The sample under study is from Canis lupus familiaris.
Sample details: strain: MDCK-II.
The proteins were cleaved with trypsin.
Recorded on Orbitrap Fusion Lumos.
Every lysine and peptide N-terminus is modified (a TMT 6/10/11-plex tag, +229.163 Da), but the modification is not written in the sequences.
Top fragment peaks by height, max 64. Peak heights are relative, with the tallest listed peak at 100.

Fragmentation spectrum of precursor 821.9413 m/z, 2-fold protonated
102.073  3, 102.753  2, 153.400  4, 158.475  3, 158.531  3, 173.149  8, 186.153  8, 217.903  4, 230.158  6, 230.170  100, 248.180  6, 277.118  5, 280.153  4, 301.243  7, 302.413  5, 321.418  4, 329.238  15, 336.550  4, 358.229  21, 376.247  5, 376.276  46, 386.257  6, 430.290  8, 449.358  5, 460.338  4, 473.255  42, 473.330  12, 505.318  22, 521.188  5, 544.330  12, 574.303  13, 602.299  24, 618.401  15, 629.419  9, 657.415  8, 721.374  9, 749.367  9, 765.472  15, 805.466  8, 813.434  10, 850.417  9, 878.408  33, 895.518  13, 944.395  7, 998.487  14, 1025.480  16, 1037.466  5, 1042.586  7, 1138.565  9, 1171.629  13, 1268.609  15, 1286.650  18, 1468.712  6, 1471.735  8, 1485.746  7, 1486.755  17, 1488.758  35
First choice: QDEFEFLEK
Reliability: almost certain, 99%
Lower-ranked matches: none
Formula: C70[13C]8H117N13[15N]2O23 | Calculated monoisotopic mass: 1641.8656 Da | Precursor mass error: +1.5 ppm | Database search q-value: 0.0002 | Measured neutral mass: 1641.868 Da | Order taken from the database: none
Assignments:
m/z 230.170: intact tag
m/z 376.276: y1
m/z 473.255: b2
m/z 878.408: b5
m/z 602.299: b3
m/z 505.318: y2
m/z 358.229: b1
m/z 1025.480: b6
m/z 765.472: y4
m/z 618.401: y3
m/z 574.303: a3
m/z 813.434: parent-NH3(2+)
m/z 850.417: a5
m/z 749.367: b4
m/z 1138.565: b7
m/z 721.374: a4
m/z 521.188: int. DEFE